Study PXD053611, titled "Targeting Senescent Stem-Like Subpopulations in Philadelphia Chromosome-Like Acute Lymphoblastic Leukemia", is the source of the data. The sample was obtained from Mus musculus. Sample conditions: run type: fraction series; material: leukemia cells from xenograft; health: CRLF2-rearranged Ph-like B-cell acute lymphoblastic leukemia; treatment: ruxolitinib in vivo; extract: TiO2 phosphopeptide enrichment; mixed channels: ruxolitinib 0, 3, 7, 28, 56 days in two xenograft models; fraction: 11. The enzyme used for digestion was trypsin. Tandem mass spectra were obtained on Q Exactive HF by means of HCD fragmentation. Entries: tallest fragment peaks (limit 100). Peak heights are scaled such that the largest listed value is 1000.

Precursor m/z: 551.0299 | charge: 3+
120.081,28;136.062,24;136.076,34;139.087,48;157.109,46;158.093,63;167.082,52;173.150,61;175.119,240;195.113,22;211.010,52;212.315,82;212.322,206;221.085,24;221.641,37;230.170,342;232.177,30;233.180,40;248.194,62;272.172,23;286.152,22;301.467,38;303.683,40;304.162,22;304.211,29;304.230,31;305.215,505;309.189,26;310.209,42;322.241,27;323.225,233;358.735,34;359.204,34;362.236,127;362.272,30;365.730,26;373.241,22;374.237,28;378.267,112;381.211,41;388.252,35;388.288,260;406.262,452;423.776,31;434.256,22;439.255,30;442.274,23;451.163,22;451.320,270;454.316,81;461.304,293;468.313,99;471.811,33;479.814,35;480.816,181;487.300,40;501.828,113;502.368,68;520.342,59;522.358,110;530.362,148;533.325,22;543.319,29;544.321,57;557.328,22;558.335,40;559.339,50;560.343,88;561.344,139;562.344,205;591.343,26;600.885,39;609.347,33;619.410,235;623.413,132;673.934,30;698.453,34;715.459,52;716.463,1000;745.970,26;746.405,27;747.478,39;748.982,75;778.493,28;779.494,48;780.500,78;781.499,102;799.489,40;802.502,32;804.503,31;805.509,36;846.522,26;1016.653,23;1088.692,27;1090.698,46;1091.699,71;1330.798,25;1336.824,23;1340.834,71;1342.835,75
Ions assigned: 305.215 is whole tag, 310.209 is y3++, 358.735 is y4++, 378.267 is a1, 406.262 is b1, 451.320 is y1, 468.313 is b3++, 522.358 is y2, 600.885 is b6++, 619.410 is y3, 623.413 is y6++, 698.453 is y4-H2O, 716.463 is y4
Ranked matches:
1. [+304.2071]-TPK[+304.2071]PPAK[+304.2071]: 0.90
Modified residues: a TMTpro tag on the N-terminus, a TMTpro tag on K3 and a TMTpro tag on K7
Chemical formula: C58[13C]21H134N12[15N]6O18
Calculated monoisotopic mass: 1650.0650 Da
Explained intensity: 36%
From protein: Nucleolar and coiled-body phosphoprotein 1 (Nolc1, E9Q5C9)
Measured neutral mass: 1650.068 Da
Residues whose order the peaks leave open: P2-K3